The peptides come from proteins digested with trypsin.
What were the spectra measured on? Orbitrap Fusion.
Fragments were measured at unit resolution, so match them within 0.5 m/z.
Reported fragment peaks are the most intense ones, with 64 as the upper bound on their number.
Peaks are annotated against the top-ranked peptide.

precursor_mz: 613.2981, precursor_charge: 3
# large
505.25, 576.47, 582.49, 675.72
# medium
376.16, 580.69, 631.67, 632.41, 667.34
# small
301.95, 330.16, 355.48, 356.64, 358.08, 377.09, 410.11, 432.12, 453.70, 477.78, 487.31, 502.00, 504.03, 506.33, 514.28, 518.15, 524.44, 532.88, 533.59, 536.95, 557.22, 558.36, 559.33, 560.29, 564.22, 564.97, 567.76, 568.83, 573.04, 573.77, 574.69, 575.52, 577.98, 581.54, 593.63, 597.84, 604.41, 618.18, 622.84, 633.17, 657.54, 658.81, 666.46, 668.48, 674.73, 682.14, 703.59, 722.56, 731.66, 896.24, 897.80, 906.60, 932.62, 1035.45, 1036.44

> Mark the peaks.
ion	m/z
y1+ +K[+229.1629]	376.16
y2+ +E	505.25
y3+ +A	576.47
y4+ +V	675.72
y6+ +EQ	932.62
y7++ +D	524.44
b6+	906.60
b6++	453.70
b7+ +E	1035.45
b8++ +Q	582.49
b9++ +V	631.67
b10++ +A	667.34
b11++ +E	731.66
y3-H2O+	558.36
b8-H3PO4++	533.59
y1+ iso1	377.09
y2+ iso1	506.33
b7+ iso1	1036.44

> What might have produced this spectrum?
[+229.1629]-AHGS[+79.9663]EDEQVAEK[+229.1629]
P(correct): 99%